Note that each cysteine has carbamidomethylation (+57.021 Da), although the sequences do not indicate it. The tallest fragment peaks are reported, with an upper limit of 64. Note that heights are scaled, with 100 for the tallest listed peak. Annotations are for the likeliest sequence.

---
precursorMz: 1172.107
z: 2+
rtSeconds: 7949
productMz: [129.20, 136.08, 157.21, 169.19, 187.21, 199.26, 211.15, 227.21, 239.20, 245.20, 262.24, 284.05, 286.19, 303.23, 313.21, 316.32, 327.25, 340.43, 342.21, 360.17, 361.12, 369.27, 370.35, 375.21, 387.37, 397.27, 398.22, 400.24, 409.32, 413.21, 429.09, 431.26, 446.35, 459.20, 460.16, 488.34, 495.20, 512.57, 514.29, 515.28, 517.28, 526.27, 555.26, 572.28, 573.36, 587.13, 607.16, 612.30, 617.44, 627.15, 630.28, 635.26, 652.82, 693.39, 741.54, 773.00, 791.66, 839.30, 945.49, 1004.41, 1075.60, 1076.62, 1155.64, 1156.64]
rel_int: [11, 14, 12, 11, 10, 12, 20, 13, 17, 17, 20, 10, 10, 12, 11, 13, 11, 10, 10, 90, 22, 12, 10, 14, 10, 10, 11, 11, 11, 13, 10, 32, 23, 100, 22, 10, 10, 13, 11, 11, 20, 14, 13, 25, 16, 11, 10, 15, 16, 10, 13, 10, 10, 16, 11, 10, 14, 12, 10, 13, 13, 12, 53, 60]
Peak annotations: y2 +SR (262.24), y3 +I (375.21), y4 +A (446.35), y5 +A (517.28), y6 +L (630.28), y9 +DSL (945.49), y11 +PL (1155.64), b2 +[Delta:H(2)C(2)]-AF (245.20), b3 +D (360.17), b4 +V (459.20), b5 +L (572.28), b9 (1004.41), b3-H2O (342.21), a4 (431.26), b3 13C (361.12), b4 13C (460.16)
What it could be:
  [Delta:H(2)C(2)]-AFDVLSDDDALPLDSLLAAISR | fairly confident
PTMs: an acetaldehyde adduct on the N-terminus
Calculated mass: 2342.2006 Da
Explained intensity: 44%
Bond coverage: 12 of 21
Precursor neutral mass: 2342.199 Da
Residues the ladder does not order: A1-F2, S6-D9, A10-L11, P12-L13, D14-L16, S21-R22

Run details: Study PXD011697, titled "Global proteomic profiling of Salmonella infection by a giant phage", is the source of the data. The biological source of the sample is Salmonella phage SPN3US. Sample details: material: cells; medium: M9CA medium with glucose. Peptides were generated by digestion with trypsin. The experiment used Orbitrap Fusion Lumos as its mass spectrometer. The fragment scans are low resolution (about ±0.5 m/z).